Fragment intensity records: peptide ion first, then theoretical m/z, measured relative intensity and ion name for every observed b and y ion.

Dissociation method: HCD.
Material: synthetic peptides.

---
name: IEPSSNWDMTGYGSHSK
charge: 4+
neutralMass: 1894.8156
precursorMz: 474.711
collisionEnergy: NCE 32
Mz: [147.113, 234.145, 243.134, 339.664, 368.175, 371.204, 418.698, 458.236, 484.219, 515.257, 541.732, 628.294, 678.321, 735.342, 836.390, 967.430]
rel_int: [34, 35, 100, 17, 22, 23, 25, 16, 10, 99, 12, 17, 50, 81, 43, 8]
label: ["y1", "y2", "b2", "y6++", "y7++", "y3", "y8++", "y4", "y9++", "y5", "y10++", "b6", "y6", "y7", "y8", "y9"]

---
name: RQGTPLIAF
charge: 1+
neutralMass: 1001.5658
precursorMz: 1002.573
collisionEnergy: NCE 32
Mz: [285.167, 443.236, 560.344, 653.373, 766.457, 837.494]
rel_int: [48, 64, 56, 52, 47, 100]
label: ["b2", "b4", "y5", "b6", "b7", "b8"]

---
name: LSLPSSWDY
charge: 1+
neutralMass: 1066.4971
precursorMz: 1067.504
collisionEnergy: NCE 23
Mz: [297.108, 314.207, 411.260, 483.187, 498.292, 570.219, 585.324, 657.251, 754.304, 771.404, 867.388, 886.430, 954.420]
rel_int: [1, 1, 1, 1, 2, 1, 6, 1, 100, 12, 19, 16, 1]
label: ["y2", "b3", "b4", "y3", "b5", "y4", "b6", "y5", "y6", "b7", "y7", "b8", "y8"]

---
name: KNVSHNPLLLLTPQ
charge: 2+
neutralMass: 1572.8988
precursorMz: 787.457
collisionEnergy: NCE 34
Mz: [147.076, 244.129, 345.177, 389.204, 445.746, 502.288, 558.830, 566.305, 615.372, 680.347, 890.484, 1003.568, 1116.652, 1229.736, 1330.784]
rel_int: [69, 100, 12, 2, 7, 15, 12, 3, 5, 8, 4, 6, 7, 5, 8]
label: ["y1", "y2", "y3", "b7++", "b8++", "b9++", "b10++", "b5", "b11++", "b6", "b8", "b9", "b10", "b11", "b12"]

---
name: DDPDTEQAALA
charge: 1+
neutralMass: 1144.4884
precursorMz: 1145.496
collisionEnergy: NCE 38
Mz: [203.139, 231.061, 328.114, 544.189, 673.231, 801.290, 872.327]
rel_int: [9, 22, 100, 50, 29, 15, 20]
label: ["y2", "b2", "b3", "b5", "b6", "b7", "b8"]